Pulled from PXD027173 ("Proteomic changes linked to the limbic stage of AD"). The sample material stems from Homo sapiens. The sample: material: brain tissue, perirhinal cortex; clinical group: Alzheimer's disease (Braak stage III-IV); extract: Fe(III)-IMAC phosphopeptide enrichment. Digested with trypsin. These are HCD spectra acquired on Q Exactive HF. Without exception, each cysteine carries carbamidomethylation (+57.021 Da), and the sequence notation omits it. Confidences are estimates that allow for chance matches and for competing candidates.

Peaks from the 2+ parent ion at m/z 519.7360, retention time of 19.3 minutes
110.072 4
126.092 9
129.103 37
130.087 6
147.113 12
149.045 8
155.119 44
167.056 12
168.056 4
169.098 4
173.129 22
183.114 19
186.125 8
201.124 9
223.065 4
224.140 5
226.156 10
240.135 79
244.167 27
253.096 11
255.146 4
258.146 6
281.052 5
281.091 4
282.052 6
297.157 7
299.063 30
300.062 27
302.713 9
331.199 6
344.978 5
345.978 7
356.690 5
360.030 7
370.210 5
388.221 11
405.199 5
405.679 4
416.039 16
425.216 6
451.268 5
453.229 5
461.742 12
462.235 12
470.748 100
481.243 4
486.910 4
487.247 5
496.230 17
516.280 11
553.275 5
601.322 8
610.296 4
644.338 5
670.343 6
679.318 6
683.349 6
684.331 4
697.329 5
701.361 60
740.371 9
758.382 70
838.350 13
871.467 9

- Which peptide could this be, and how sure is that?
  S(+79.97)LGGQQGSPK
ID confidence: very high, 99%
Alternative assignments: n/a

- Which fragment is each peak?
  129.103 -> y(1)-H2O | 130.087 -> y(1)-NH3 | 147.113 -> y(1) | 183.114 -> b(2)-H3PO4 | 226.156 -> y(2)-H2O | 240.135 -> b(3)-H3PO4 | 244.167 -> y(2) | 253.096 -> a(2) | 281.091 -> b(2) | 297.157 -> b(4)-H3PO4 | 331.199 -> y(3) | 370.210 -> y(4)-H2O | 388.221 -> y(4) | 425.216 -> b(5)-H3PO4 | 470.748 -> parent-H3PO4^2 | 516.280 -> y(5) | 553.275 -> b(6)-H3PO4 | 610.296 -> b(7)-H3PO4 | 644.338 -> y(6) | 683.349 -> y(7)-H2O | 684.331 -> y(7)-NH3 | 697.329 -> b(8)-H3PO4 | 701.361 -> y(7) | 740.371 -> y(8)-H2O | 758.382 -> y(8) | 871.467 -> y(9)

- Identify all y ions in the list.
  y1, y2, y3, y4, y5, y6, y7, y8 and y9.